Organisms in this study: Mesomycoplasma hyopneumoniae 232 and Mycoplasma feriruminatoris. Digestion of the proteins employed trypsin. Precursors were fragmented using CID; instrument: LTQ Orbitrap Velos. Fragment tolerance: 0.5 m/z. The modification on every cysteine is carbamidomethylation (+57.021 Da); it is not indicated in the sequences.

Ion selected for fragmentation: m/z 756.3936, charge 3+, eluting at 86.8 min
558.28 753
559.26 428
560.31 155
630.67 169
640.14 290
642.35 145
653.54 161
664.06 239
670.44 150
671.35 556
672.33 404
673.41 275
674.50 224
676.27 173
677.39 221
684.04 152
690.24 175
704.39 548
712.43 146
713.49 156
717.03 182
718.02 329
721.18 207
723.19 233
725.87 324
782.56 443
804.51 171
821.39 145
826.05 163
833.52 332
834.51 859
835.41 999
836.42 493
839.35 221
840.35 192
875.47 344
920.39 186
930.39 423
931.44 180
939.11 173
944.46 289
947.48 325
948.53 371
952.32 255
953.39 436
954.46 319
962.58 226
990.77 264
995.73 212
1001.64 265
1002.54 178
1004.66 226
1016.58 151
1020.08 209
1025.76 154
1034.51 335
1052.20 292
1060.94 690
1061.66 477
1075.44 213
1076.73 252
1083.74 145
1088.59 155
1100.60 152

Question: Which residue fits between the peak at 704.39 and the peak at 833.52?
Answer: Spacing 129.13 -> glutamate (E), residue mass 129.04.

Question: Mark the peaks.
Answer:
704.39 → y6
833.52 → y7
920.39 → y8
1034.51 → y9
653.54 → y12^2
875.47 → b8
962.58 → b9
1075.44 → b10
718.02 → b14^2
782.56 → b15^2
1004.66 → b19^2
1060.94 → b20^2
1016.58 → y9-H2O
944.46 → b9-H2O

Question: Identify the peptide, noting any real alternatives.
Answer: {"RAGTNDFISLSANSEPSFLIK": "99%"}

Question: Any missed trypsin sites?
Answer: 1, C-terminal to R1.

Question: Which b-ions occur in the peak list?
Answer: b8, b9, b10, b14, b15, b19 and b20.

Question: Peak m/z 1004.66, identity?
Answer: At m/z 1004.66: b19^2, corresponding to the first 19 residues (RAGTNDFISLSANSEPSFL), charge 2+.

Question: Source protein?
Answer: P146 adhesin like-protein, p97 paralog (p146, Q5ZZM3, Mesomycoplasma hyopneumoniae), residues 268 to 288.